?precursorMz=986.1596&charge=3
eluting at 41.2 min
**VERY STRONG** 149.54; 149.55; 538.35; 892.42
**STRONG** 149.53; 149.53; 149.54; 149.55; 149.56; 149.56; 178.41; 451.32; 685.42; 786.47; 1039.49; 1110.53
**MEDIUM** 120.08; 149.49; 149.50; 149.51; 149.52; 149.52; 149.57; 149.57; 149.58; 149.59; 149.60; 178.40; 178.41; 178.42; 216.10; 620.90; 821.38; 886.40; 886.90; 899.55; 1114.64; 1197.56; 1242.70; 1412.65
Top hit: [+304.2071]-EEEEAFASSQSSQGAQSLTFSK[+304.2071]
How sure: 99%
Mods: a TMTpro tag on the N-terminus and a TMTpro tag on K22
Calculated monoisotopic mass: 2955.4595 Da
Intensity explained: 42%
Bonds covered: 13 of 21
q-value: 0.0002
Protein: Rab5 GDP/GTP exchange factor (RABGEF1, Q9UJ41)
Protein's organism: Homo sapiens
Observed mass: 2955.457 Da
Residues whose order the peaks leave open: E1-E4, S9-Q10, S11-Q13, G14-A15, Q16-S17
Annotated peaks: 538.35 y_2, 892.42 b_5, 786.47 y_4, 1039.49 b_6, 1110.53 b_7, 685.42 y_3, 451.32 y_1, 1197.56 b_8, 899.55 y_5, 821.38 b_4, 120.08 Imm-F, 216.10 internal-SQ, 1242.70 y_9, 1412.65 b_10, 1114.64 y_7

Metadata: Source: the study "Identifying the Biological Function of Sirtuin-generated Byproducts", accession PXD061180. This sample is of Homo sapiens origin. For digestion, trypsin was used. For these measurements the instrument was Orbitrap Fusion Lumos and fragmentation was done by HCD.